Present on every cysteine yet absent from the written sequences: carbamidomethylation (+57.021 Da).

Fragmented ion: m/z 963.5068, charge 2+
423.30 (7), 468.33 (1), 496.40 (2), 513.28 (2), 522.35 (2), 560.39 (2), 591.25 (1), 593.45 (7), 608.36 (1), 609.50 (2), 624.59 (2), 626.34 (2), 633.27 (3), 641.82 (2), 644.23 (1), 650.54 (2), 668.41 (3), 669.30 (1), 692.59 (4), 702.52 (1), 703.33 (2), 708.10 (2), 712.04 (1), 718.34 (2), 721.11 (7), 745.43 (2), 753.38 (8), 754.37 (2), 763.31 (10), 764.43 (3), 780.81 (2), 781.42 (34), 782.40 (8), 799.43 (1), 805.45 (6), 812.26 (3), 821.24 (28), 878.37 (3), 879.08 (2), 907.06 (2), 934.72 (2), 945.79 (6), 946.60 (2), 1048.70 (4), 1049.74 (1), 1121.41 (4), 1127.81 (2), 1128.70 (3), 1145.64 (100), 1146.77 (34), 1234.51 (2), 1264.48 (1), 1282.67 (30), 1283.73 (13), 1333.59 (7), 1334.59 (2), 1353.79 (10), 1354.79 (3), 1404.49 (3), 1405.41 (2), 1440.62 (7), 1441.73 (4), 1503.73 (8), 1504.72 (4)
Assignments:
423.30: y3 +FTR
593.45: y5 +AV
692.59: y6 +V
805.45: y7 +L
1048.70: y9 +NE
1145.64: y10 +P
1282.67: y11 +H
641.82: y11(2+)
1353.79: y12 +A
1440.62: y13 +S
721.11: y13(2+)
821.24: y15(2+) +SL
781.42: b8
878.37: b9 +P
1121.41: b11 +NE
1234.51: b12 +L
1333.59: b13 +V
1503.73: b15 +AV
1128.70: y10-NH3
763.31: b8-H2O
753.38: a8
764.43: b8-H2O 13C
782.40: b8 13C
1049.74: y9 13C
1146.77: y10 13C
1283.73: y11 13C
1334.59: b13 13C
1354.79: y12 13C
1441.73: y13 13C
1504.72: b15 13C
Ranking: {"IGDSLSAHPNELVAVFTR": "99%"}
Modified residues: none; Elemental formula: C85H136N24O27; Calculated mass: 1925.0007 Da; Precursor mass error: -0.8 ppm; Backbone bonds with an ion: 10 of 17; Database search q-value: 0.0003; Taxon: Oryza sativa; Observed mass: 1924.999 Da; Residues whose order the peaks leave open: I1-D3, S4-L5, N10-E11, A14-V15, F16-R18

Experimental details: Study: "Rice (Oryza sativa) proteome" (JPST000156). Species of origin: Oryza sativa. The protease here was trypsin. The instrument in this experiment was LTQ Orbitrap. Fragment m/z values are accurate only to about 0.5.